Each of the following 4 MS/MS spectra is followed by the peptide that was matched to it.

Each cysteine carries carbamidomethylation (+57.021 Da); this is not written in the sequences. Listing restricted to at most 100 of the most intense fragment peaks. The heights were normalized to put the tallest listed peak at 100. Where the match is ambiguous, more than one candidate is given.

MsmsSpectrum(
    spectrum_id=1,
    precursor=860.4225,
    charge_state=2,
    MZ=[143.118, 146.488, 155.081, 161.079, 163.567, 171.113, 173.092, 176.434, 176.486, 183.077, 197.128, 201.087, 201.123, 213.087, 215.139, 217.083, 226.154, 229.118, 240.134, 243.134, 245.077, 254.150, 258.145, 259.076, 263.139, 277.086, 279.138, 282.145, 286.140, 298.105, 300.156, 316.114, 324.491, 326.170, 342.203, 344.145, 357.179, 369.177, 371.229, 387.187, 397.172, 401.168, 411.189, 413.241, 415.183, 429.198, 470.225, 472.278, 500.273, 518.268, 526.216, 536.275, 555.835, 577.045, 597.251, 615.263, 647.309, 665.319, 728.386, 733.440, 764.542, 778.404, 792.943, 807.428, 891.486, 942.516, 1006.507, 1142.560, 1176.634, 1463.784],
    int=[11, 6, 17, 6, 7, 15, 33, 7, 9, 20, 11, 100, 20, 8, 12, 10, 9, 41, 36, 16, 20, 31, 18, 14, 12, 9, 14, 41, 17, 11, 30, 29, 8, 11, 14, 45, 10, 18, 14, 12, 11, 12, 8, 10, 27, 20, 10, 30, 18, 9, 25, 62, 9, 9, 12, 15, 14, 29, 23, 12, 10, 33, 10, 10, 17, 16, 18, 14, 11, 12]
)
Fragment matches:
y(2) +M[Oxidation]L	279.138
y(4) +KE	536.275
y(5) +E	665.319
y(6) +L	778.404
y(7) +I	891.486
y(8) +D	1006.507
b(2) +EA	201.087
b(3) +V	300.156
b(4) +E	429.198
b(6) +DA	615.263
y(2)-CH4SO	215.139
y(4)-CH4SO	472.278
y(4)-H2O	518.268
y(5)-H2O	647.309
y(8)-CH4SO	942.516
b(2)-H2O	183.077
b(3)-H2O	282.145
b(4)-H2O	411.189
b(5)-H2O	526.216
b(6)-H2O	597.251
a(2)	173.092
int. DAV	286.140
int. EDA-H2O	298.105
int. EDA	316.114
int. DIL	342.203
int. VED	344.145
int. EKE-H2O	369.177
int. LEK	371.229
int. EKE	387.187
int. DAVD	401.168
int. AVED	415.183
int. LEKE	500.273
Leading candidate: EAVEDAVDILEKEM[Oxidation]L, confident

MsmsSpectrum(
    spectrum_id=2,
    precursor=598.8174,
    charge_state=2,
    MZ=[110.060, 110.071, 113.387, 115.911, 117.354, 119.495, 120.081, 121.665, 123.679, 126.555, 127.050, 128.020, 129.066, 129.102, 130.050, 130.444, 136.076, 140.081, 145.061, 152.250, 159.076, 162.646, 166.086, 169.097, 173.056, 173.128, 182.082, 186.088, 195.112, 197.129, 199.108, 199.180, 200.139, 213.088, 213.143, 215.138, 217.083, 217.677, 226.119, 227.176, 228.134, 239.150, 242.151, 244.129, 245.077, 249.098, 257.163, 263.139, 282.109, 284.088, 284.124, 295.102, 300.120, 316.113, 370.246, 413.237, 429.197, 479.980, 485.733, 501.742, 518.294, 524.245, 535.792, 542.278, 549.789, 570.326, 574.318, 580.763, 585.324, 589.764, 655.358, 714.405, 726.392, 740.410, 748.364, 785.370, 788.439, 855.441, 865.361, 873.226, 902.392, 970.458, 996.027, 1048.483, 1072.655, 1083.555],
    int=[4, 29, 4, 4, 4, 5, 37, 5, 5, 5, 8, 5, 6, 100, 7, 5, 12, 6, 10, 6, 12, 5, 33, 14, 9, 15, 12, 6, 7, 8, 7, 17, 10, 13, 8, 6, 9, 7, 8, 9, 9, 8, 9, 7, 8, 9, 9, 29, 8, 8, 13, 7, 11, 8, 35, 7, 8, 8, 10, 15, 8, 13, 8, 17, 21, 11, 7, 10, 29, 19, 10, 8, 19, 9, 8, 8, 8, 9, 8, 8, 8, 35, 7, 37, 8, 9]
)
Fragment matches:
y(4)	518.294
y(5) +H	655.358
y(6) +A	726.392
y(7) +E	855.441
y(8) +D	970.458
y(8)²⁺	485.733
y(9) +L	1083.555
b(2) +IL	227.176
b(5) +DEA	542.278
y(2)-H2O	215.138
a(2)	199.180
imm(H)	110.071
Leading candidate: ILDEAHERTL, probable

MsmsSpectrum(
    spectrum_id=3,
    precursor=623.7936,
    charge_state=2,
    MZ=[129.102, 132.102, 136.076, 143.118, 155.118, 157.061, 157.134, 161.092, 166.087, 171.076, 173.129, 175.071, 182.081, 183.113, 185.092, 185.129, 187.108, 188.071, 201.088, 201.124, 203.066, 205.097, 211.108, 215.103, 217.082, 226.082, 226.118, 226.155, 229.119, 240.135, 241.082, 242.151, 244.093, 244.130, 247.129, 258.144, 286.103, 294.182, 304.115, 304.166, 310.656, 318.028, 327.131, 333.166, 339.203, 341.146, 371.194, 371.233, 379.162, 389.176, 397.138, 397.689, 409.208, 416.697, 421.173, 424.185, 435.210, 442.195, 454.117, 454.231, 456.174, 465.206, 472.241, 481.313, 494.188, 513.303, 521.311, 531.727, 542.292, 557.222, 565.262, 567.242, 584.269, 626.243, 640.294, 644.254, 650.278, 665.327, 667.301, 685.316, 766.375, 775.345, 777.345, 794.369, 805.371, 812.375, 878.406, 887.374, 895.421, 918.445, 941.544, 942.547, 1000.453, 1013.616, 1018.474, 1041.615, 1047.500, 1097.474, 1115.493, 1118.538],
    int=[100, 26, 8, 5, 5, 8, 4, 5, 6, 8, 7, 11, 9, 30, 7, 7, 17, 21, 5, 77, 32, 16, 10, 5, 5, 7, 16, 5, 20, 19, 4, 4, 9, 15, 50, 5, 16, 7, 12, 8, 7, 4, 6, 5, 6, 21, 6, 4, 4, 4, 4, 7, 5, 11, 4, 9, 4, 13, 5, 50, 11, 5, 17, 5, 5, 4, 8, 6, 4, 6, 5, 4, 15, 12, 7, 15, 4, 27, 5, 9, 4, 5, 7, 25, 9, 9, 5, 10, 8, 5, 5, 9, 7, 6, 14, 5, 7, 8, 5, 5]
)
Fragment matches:
y(1) +L	132.102
y(2) +D	247.129
y(4) +TS	435.210
y(7) +PNE	775.345
y(9) +KD	1018.474
b(2) +EV	229.119
b(4) +KD	472.241
b(7) +PNE	812.375
b(9) +TS	1000.453
b(10) +D	1115.493
b(2)-H2O	211.108
b(3)-H2O	339.203
b(4)-H2O	454.231
b(6)-H2O	665.327
b(6)-H2O²⁺	333.166
b(7)-H2O	794.369
b(7)-H2O²⁺	397.689
b(8)-H2O	895.421
b(10)-H2O	1097.474
a(2)	201.124
int. TSD-H2O	286.103
int. TSD	304.115
int. DPN	327.131
int. PNE	341.146
int. PNET	442.195
int. DPNE	456.174
int. PNETSD	644.254
Leading candidate: EVKDPNETSDL, probable

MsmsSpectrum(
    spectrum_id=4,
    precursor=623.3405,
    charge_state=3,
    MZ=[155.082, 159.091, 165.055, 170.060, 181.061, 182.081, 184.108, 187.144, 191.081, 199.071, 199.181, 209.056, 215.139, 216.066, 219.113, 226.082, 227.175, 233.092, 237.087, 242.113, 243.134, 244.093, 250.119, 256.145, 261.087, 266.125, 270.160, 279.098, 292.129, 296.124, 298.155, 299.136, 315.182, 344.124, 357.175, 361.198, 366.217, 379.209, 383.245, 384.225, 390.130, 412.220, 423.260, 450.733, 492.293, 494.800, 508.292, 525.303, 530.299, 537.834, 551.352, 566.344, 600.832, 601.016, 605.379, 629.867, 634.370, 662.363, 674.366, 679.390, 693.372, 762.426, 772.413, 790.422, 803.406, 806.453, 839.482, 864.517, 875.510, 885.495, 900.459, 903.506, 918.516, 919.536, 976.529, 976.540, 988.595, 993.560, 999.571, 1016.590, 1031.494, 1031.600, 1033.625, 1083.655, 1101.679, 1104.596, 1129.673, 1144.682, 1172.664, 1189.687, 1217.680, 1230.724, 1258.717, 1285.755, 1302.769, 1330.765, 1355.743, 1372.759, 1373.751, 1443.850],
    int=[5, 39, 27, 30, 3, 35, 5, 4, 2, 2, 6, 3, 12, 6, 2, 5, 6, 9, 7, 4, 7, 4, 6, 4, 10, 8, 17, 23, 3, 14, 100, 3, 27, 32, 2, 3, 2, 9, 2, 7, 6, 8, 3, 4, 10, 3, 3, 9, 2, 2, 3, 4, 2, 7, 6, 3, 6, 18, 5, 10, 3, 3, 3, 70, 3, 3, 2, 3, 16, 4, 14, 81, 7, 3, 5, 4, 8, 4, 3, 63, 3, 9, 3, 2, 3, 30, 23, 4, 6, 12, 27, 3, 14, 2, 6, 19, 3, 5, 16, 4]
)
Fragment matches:
y(1) +Y	182.081
y(2) +N	296.124
b(2) +WK	315.182
b(8)	839.482
b(9) +H	976.540
b(10) +Q	1104.596
b(11) +I	1217.680
b(12) +I	1330.765
b(13) +L	1443.850
y(2)-NH3	279.098
b(2)-NH3	298.155
b(11)-NH3²⁺	600.832
a(11)	1189.687
a(12)	1302.769
int. PGS	242.113
int. PGSG	299.136
int. LEN	357.175
int. IHQ	379.209
int. PGSGI	412.220
int. IIHQ	492.293
int. PGSGII	525.303
imm(W)	159.091
Leading candidate: WKPGSGIIHQIILENY, confident

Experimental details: Organism(s): Caenorhabditis elegans. The digestion used chymotrypsin.